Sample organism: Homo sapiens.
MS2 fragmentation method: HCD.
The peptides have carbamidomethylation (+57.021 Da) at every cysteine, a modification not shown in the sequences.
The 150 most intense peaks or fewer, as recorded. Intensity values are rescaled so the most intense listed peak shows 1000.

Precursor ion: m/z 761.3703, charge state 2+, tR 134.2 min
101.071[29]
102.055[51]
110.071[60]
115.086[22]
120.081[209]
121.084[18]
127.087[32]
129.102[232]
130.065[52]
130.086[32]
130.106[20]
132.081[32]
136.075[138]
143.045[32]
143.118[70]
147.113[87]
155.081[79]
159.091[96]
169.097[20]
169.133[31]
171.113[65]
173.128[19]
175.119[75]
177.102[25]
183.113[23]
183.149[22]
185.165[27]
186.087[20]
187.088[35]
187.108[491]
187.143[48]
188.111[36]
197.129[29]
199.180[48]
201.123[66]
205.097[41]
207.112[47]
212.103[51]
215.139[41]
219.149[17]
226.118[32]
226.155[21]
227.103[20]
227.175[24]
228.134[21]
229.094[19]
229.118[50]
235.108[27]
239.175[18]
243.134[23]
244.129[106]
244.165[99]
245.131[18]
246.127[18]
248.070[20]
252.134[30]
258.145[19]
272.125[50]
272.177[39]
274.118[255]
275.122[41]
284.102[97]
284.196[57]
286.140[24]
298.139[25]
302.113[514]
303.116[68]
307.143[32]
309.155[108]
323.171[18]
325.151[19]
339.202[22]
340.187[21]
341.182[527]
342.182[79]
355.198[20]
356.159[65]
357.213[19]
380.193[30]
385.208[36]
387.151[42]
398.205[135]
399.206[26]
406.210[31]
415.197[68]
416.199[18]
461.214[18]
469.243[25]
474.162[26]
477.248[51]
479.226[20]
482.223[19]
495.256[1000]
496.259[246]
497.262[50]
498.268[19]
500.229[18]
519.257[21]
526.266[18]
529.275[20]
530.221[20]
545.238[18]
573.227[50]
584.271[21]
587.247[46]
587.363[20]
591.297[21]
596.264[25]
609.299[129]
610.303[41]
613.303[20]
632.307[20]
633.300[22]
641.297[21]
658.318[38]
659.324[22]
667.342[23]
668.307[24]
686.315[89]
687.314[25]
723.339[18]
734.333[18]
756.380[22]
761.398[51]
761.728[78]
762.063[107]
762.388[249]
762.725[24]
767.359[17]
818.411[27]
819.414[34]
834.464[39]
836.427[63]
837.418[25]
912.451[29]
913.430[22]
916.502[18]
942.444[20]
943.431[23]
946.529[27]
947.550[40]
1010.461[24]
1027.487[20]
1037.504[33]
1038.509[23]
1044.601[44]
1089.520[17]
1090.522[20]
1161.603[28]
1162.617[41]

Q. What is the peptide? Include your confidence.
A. DWIDGVLNNPGPGPA
ID confidence: 99%
Other contenders: none close

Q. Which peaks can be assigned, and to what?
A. y2 +PA (187.108); y3 +G (244.129); y4 +P (341.182); y5 +G (398.205); y6 +P (495.256); y7 +N (609.299); y8 +N (723.339); y9 +L (836.427); b2 +DW (302.113); b3 +I (415.197); b4 +D (530.221); b5 +G (587.247); b6 +V (686.315); b9 +LNN (1027.487); y2-H2O (169.097); y3-H2O (226.118); y4-H2O (323.171); y12-NH3 (1090.522); b2-H2O (284.102); b6-H2O (668.307); b9-NH3 (1010.461); a2 (274.118); a6 (658.318); int PG-CO (127.087); int PG (155.081); int ID-CO (201.123); int NP (212.103); int LN (228.134); int NN (229.094); int ID (229.118); int PGP (252.134); int DGV (272.125); int IDG (286.140); int PGPG (309.155); int IDGV (385.208); int PGPGP (406.210); imm W (159.091); y2 iso1 (188.111); y3 iso1 (245.131); a2 iso1 (275.122); b2 iso1 (303.116); y4 iso1 (342.182); y5 iso1 (399.206); b3 iso1 (416.199); y6 iso1 (496.259); y6 iso2 (497.262); y6 iso3 (498.268); y7 iso1 (610.303); a6 iso1 (659.324); b6 iso1 (687.314)

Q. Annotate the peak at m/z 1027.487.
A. The ion b9 accounts for m/z 1027.487: the first 9 residues (DWIDGVLNN), charge 1+.